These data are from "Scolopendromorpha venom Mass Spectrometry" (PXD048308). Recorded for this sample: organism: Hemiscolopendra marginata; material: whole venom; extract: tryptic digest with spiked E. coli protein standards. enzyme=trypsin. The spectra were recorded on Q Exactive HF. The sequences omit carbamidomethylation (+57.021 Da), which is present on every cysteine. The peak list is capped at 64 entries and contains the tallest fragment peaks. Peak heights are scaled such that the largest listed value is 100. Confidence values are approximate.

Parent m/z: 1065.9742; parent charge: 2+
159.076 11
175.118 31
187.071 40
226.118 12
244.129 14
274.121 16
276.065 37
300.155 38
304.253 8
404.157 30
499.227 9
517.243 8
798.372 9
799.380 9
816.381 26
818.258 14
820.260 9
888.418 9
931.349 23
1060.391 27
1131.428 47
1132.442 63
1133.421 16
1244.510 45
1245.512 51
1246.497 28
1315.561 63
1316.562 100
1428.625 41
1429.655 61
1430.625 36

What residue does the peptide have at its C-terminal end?
Arginine, written R.

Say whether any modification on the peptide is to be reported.
Negative.

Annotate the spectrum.
a2 = 159.076, y1 = 175.118, b2 = 187.071, internal DK = 244.129, internal IC = 274.121, internal CD = 276.065, b3 = 300.155, internal CDK = 404.157, internal ICDK = 517.243, b7-H2O = 798.372, b7-NH3 = 799.380, b7 = 816.381, y5 = 818.258, y6 = 931.349, y7 = 1060.391, y8 = 1131.428, y9 = 1244.510, y9 iso1 = 1245.512, y10 = 1315.561, y10 iso1 = 1316.562, y11 = 1428.625

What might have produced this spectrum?
1) GEICDKLALAELCCYCR (99%)